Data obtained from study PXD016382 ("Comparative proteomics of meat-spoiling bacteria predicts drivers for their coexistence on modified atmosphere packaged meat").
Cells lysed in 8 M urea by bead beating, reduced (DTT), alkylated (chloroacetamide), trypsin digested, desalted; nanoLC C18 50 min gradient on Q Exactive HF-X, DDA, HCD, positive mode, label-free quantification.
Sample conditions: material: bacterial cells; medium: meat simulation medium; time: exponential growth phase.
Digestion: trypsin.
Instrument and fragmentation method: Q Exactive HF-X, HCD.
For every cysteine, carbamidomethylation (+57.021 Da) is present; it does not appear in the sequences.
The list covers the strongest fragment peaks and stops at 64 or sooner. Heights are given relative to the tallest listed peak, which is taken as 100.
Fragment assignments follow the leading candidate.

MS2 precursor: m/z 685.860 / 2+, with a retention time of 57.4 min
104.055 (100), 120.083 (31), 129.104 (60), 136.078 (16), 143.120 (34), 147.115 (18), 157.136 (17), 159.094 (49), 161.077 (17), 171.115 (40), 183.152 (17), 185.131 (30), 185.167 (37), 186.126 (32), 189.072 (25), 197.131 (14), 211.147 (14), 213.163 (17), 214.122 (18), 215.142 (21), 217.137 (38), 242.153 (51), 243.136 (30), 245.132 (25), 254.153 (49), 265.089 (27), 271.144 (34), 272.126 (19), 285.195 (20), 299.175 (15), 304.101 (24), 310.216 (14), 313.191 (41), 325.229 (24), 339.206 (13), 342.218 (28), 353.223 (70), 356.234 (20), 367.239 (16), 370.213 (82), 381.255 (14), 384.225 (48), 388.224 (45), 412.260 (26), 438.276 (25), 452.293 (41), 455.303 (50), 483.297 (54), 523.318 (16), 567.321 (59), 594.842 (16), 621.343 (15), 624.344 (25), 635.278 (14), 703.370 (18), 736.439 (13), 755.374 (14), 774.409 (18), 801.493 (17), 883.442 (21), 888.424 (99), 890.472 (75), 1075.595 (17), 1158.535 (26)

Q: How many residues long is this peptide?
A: It contains 15 residues.

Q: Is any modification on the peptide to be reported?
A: None.

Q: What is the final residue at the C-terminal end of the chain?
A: Aspartate, D.

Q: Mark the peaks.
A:
| m/z | ion |
|---|---|
| 265.089 | y2 |
| 635.278 | y6 |
| 888.424 | y9 |
| 171.115 | b2 |
| 242.153 | b3 |
| 313.191 | b4 |
| 370.213 | b5 |
| 483.297 | b6 |
| 736.439 | b9 |
| 304.101 | y3-H2O |
| 143.120 | a2 |
| 285.195 | a4 |
| 342.218 | a5 |
| 455.303 | a6 |
| 254.153 | internal PGV |
| 272.126 | internal VDG |
| 299.175 | internal VAAG |
| 339.206 | internal AGIP |
| 353.223 | internal PGVV |
| 367.239 | internal IPGV |
| 452.293 | internal PGVVV |
| 567.321 | internal PGVVVD |
| 104.055 | M immonium |

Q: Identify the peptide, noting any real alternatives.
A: AVAAGIPGVVVDGMD (high)

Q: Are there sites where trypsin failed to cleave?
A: Zero.

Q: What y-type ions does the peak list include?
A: y2, y6 and y9.